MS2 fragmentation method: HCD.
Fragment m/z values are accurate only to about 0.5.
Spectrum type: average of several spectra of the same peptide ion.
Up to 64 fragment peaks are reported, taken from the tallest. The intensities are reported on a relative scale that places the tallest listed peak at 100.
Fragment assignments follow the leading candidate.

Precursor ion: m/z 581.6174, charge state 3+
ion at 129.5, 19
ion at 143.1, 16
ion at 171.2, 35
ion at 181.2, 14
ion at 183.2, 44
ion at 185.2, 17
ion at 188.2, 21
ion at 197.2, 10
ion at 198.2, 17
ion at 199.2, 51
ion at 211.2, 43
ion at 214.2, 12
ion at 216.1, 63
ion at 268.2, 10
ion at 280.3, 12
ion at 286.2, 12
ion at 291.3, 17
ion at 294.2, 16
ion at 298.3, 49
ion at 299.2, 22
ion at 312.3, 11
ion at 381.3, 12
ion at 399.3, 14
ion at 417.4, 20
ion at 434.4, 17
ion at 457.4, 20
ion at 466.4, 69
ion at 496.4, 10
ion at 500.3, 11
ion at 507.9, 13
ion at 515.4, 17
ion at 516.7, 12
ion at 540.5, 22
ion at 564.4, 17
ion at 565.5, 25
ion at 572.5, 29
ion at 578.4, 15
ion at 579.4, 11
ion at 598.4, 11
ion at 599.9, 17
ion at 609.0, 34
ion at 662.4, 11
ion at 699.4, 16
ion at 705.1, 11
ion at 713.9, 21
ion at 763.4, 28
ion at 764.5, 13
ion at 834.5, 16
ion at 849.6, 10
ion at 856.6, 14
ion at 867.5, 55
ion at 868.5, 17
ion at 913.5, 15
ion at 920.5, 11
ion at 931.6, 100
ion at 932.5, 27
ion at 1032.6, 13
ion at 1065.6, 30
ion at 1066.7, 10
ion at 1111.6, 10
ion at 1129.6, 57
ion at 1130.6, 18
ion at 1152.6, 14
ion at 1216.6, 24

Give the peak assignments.
291.3 → y3 +SGK
515.4 → y5 +SH
662.4 → y6 +M(+15.99)
763.4 → y7 +T
834.5 → y8 +A
931.6 → y9 +P
466.4 → y9 2+
1032.6 → y10 +T
516.7 → y10 2+
1129.6 → y11 +P
565.5 → y11 2+
1216.6 → y12 +S
609.0 → y12 2+
713.9 → y14 2+ +PL
216.1 → b2 +NT
1111.6 → y11-H2O
599.9 → y12-H2O 2+
705.1 → y14-H2O 2+
198.2 → b2-H2O
199.2 → b2-NH3
188.2 → a2
932.5 → y9 isotope
1130.6 → y11 isotope

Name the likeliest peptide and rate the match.
NTTPLSPTPATM(+15.99)SHSGK (prob. 99%)